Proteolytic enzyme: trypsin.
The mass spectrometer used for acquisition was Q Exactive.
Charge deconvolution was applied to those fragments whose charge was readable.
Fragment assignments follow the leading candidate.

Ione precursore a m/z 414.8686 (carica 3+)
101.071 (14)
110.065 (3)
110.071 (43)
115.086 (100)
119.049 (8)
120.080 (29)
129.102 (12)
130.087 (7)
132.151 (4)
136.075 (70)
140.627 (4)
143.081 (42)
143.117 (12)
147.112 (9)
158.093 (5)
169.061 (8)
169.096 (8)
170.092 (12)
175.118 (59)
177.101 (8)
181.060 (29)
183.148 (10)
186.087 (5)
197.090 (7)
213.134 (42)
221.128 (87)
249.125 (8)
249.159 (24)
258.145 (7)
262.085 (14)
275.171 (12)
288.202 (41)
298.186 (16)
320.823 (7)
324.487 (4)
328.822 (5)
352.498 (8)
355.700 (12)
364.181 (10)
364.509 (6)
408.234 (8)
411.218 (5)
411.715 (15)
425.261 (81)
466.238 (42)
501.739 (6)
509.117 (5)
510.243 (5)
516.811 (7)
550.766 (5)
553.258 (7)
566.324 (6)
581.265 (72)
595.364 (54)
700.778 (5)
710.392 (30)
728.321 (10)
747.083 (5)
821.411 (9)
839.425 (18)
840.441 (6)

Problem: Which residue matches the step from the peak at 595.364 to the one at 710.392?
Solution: gap=115.028; residue=aspartate (D); residue mass=115.027

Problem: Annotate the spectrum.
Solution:
ion	m/z
Imm-H	110.071
a2	115.086
b2	143.081
y1-17	158.093
y1	175.118
internal-AN	186.087
y3^2	213.134
internal-NM[Oxidation]	262.085
y2	288.202
y5^2	298.186
y6^2	355.700
y3-17	408.234
y7-18^2	411.218
y3	425.261
y5	595.364
y6	710.392

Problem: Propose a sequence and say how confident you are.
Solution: AANM[Oxidation]EDGIHIR, firm

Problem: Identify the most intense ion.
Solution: Assignment for m/z 115.086: a2, i.e. the first 2 residues (AA), charge 1+, minus CO.

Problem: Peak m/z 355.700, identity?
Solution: The peak at m/z 355.700 is y6^2: the last 6 residues (DGIHIR), charge 2+.

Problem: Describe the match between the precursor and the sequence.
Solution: The m/z calculates to 414.8680, so the error is +1.4 ppm.